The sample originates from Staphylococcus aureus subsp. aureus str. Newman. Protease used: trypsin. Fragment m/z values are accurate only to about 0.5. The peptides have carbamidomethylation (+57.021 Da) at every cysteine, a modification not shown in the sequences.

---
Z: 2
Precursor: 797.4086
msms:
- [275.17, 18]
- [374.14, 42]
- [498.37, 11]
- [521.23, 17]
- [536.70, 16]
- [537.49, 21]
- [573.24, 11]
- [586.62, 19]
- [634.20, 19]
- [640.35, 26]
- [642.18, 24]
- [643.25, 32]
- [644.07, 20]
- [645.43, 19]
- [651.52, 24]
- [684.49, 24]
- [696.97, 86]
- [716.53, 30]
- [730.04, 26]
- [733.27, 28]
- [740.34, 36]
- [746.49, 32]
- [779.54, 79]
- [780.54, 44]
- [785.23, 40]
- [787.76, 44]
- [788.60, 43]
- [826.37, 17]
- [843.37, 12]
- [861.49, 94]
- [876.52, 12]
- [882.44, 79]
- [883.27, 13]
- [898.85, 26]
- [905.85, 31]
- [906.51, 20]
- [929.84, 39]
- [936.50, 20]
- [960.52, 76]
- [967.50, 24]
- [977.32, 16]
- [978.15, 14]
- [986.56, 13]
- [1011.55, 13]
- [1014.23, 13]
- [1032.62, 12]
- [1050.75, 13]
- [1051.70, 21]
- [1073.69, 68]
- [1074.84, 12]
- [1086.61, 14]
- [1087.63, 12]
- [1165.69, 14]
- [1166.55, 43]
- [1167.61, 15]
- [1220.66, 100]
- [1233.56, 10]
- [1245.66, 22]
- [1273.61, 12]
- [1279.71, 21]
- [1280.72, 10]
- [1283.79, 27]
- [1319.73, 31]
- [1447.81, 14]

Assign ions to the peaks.
498.37 (y4); 645.43 (y5 +F); 746.49 (y6 +T); 861.49 (y7 +D); 960.52 (y8 +V); 1073.69 (y9 +L); 537.49 (y9^2); 1220.66 (y10 +F); 1319.73 (y11 +V); 740.34 (y12^2 +C); 275.17 (b2 +NC); 374.14 (b3 +V); 521.23 (b4 +F); 634.20 (b5 +L); 733.27 (b6 +V); 1233.56 (b10); 1447.81 (b12 +TL); 651.52 (y11-H2O^2); 1074.84 (y9+i)

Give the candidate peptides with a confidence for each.
NCVFLVDTFHTLK 99%

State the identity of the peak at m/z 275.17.
The peak at m/z 275.17 is b2: the first 2 residues (NC), charge 1+.

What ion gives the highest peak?
Peak at m/z 1220.66, assigned y10: the last 10 residues (FLVDTFHTLK), charge 1+.

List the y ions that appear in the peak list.
y4, y5, y6, y7, y8, y9, y10, y11 and y12.

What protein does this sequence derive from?
Nicotinate phosphoribosyltransferase (nadC, A0A0H3K9A0), residues 225 to 237.